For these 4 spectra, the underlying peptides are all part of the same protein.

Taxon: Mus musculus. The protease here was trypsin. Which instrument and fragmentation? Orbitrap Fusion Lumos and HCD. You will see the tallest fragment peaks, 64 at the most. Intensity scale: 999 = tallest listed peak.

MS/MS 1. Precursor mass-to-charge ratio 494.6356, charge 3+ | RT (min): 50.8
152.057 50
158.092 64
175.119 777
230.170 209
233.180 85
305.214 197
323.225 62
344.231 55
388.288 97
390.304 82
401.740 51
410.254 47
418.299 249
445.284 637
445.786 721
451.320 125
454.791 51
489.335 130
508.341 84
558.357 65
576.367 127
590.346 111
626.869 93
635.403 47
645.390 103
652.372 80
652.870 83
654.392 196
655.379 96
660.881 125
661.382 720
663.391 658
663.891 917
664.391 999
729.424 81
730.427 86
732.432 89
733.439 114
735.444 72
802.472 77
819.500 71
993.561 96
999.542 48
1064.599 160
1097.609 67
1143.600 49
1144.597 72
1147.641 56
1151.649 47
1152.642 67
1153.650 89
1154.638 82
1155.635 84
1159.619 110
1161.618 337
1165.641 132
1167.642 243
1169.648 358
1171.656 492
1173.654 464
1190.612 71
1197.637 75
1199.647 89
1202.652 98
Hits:
* (tmtpro)-LASSPK(tmtpro)DR (confidence 99%)
Peak identities:
y1	175.119
y4	819.500
y4^2+	410.254
y6	993.561
y7	1064.599
b1	418.299
b2	489.335
b3	576.367
b7^2+	654.392
y1-NH3	158.092
y4-NH3	802.472
y4-NH3^2+	401.740
b3-H2O	558.357
b4-H2O	645.390
a1	390.304
whole tag	305.214

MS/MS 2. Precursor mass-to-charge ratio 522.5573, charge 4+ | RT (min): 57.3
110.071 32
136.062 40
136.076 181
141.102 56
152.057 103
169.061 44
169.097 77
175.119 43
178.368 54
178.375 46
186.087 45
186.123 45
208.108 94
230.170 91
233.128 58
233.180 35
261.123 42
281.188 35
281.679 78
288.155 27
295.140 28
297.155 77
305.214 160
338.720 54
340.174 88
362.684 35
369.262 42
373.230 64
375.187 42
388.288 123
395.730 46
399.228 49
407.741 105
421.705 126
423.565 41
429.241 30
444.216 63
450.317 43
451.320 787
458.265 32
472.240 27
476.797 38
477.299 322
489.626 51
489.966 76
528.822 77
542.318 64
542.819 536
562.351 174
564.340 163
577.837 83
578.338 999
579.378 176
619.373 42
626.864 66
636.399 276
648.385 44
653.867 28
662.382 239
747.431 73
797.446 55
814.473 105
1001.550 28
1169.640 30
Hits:
* (tmtpro)-K(tmtpro)SEMAPAQGQK(tmtpro) (confidence 99%)
Peak identities:
y1	451.320
y2	579.378
y3	636.399
b1^2+	369.262
b3^2+	477.299
b4^2+	542.819
b5^2+	578.338
b6^2+	626.864
b7^2+	662.382
y2-NH3	562.351
y2-NH3^2+	281.679
y3-NH3	619.373
y4-NH3	747.431
y6-NH3^2+	458.265
b7-NH3^2+	653.867
internal AP-CO	141.102
internal AP	169.097
internal QG	186.087
internal PAQ	297.155
whole tag	305.214

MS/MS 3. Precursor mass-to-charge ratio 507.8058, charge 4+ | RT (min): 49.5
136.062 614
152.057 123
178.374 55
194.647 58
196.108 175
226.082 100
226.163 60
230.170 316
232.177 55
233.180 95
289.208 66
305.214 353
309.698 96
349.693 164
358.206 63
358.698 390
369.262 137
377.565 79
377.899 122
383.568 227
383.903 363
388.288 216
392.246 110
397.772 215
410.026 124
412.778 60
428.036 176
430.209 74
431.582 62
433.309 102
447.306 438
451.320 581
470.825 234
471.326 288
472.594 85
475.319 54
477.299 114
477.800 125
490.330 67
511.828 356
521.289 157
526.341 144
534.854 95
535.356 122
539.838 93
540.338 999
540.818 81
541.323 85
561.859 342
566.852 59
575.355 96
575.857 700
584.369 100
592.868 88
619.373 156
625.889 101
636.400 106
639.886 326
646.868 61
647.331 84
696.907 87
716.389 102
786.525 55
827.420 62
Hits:
* (tmtpro)-K(tmtpro)GVEGAQNQGK(tmtpro) (confidence 99%)
Peak identities:
y1	451.320
y1^2+	226.163
y3	636.400
b1^2+	369.262
b2^2+	397.772
b3^2+	447.306
b4^2+	511.828
b5^2+	540.338
b6^2+	575.857
b7^2+	639.886
b8^2+	696.907
y1-H2O	433.309
y2-H2O	490.330
y3-NH3	619.373
b6-H2O^2+	566.852
whole tag	305.214

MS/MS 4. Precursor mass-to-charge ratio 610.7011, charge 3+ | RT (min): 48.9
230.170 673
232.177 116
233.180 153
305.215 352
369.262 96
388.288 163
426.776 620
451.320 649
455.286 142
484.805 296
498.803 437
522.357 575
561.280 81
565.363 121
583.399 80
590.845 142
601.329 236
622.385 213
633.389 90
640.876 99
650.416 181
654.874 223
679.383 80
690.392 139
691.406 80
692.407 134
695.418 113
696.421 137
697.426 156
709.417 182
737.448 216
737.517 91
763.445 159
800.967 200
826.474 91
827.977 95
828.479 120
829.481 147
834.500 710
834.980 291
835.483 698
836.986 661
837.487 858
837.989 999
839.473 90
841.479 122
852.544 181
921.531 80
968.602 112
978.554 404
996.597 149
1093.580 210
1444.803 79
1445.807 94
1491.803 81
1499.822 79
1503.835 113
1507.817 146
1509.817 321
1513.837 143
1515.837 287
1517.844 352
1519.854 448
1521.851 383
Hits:
* (tmtpro)-K(tmtpro)DGSPSQAK(tmtpro) (confidence 99%)
Peak identities:
y1	451.320
y2	522.357
y3	650.416
y4	737.448
y5	834.500
y6	921.531
y7	978.554
y8	1093.580
b1	737.517
b1^2+	369.262
b2	852.544
b2^2+	426.776
b3^2+	455.286
b4	996.597
b4^2+	498.803
b6^2+	590.845
b7^2+	654.874
b8^2+	690.392
y3-NH3	633.389
a4	968.602
whole tag	305.215

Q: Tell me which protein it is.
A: Ribosome-binding protein 1 (Rrbp1, Q99PL5).